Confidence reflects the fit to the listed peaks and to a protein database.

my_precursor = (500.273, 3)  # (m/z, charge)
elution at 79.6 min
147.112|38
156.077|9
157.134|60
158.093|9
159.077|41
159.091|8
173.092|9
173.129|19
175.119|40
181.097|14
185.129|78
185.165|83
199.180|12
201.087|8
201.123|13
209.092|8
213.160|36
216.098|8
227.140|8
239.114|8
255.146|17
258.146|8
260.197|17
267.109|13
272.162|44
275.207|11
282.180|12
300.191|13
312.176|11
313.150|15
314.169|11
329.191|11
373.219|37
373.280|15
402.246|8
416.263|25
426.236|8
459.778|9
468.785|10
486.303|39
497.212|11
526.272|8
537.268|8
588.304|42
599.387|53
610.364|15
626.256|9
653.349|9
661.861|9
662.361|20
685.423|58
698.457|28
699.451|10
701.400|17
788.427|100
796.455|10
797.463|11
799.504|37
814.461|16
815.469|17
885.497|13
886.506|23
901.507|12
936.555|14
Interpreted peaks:
175.119 → y1
373.219 → y3
486.303 → y4
599.387 → y5
698.457 → y6
799.504 → y7
936.555 → y8
468.785 → y8 2+
159.077 → b2
158.093 → y1-NH3
255.146 → y2-NH3
459.778 → y8-H2O 2+
661.861 → y11-H2O 2+
662.361 → y11-NH3 2+
Peptide: SAQFEHTVLITPR (prob. 99%)
Modifications: none | Elemental formula: C67H107N19O20 | Matched intensity: 26% | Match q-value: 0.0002 | Order not fixed by the main ion series: S1-A2, Q3-E5, T11-P12

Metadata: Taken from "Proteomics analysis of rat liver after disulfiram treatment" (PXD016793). Sample origin: Rattus norvegicus. Conditions of this sample: strain: Sprague-Dawley; material: liver; treatment: none (standard diet alone); dose: 0 mg/kg body weight; medium: standard diet; time: 12 weeks. The peptides come from proteins digested with trypsin. Acquisition details: instrument Q Exactive, fragmentation HCD.